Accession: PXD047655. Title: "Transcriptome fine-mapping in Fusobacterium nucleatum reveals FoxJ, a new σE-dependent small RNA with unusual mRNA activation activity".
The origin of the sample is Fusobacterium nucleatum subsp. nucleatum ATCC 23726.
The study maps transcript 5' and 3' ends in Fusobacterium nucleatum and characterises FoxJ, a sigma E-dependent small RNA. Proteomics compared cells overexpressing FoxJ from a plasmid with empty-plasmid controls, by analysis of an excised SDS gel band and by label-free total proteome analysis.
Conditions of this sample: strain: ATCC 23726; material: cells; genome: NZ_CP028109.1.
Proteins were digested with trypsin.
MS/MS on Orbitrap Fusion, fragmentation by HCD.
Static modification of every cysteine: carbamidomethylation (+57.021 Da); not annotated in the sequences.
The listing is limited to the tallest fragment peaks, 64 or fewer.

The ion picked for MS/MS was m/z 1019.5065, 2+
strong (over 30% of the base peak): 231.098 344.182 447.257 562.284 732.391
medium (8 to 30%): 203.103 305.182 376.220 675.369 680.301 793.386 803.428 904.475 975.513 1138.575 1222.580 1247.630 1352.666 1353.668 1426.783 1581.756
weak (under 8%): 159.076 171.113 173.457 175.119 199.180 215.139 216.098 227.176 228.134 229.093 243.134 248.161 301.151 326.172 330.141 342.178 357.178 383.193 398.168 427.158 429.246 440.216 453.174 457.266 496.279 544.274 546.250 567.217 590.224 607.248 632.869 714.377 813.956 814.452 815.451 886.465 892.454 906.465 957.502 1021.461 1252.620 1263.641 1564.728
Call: TELLGGNTNYATAGLN[Deamidated]AAGTK
Confidence: secure, 99%
Also possible: nothing close
Elemental formula: C86H140N24O33
Calculated mass: 2037.0015 Da
Precursor mass error: -1.5 ppm
Explained intensity: 81%
Bonds covered: 16 of 20
Taxon: Fusobacterium nucleatum
Order not fixed by the main ion series: T1-E2, G5-N7, T20-K21
Fragment matches:
159.08: int. GT
171.11: int. LG
199.18: int. LL-CO
203.10: a2
215.14: int. EL-CO
216.10: int. NT
227.18: int. LL
228.13: int. LGG
229.09: int. GGN
231.10: b2
243.13: int. EL
248.16: y2
301.15: int. ATAG
305.18: y3
326.17: b3-H2O
330.14: int. NTN
342.18: int. LGGN
344.18: b3
357.18: int. AGLN[Deamidated]
376.22: y4
429.25: y5-H2O
447.26: y5
457.27: b4
496.28: b5-H2O
544.27: y6-H2O
562.28: y6
675.37: y7
714.38: y8-H2O
732.39: y8
803.43: y9
886.47: y10-H2O
904.48: y10
957.50: y11-H2O
975.51: y11
1138.58: y12
1252.62: y13
1353.67: y14
1564.73: y17-NH3
1581.76: y17